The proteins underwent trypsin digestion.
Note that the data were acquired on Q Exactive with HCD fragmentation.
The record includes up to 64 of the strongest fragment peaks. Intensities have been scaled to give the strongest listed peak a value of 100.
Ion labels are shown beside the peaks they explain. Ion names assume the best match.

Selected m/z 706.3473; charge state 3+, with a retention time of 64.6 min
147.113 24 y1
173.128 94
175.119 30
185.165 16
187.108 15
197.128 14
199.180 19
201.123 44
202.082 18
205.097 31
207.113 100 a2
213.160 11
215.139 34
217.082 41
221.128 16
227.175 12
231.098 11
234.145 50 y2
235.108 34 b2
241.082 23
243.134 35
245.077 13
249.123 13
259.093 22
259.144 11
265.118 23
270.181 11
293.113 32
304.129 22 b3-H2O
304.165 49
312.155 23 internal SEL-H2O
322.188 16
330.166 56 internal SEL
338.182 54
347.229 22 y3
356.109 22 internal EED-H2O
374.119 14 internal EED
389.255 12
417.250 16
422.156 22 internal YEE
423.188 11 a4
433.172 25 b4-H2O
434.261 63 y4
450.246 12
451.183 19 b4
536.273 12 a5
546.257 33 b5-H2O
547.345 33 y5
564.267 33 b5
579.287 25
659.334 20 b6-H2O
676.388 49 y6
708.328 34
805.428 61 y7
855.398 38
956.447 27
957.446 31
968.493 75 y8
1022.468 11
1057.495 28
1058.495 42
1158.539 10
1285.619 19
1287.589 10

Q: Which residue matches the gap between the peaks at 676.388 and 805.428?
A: The spacing comes out at 129.040. That corresponds to glutamate (E), residue mass 129.043.

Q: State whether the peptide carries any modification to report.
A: Negative.

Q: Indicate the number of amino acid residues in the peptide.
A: Its length is 18 residues.

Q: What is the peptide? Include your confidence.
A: SFSELIEEDVYEEISLSK (confidence 99%)
Looks chimeric with: FGVIVGSGIGGITTFEEQFR [z=3] - y1 175.119, b2 205.097, b3 304.165, y2 322.188, b4 417.250, y3 450.246, y4 579.287, y5 708.328, y6 855.398, y7 956.447, y8 1057.495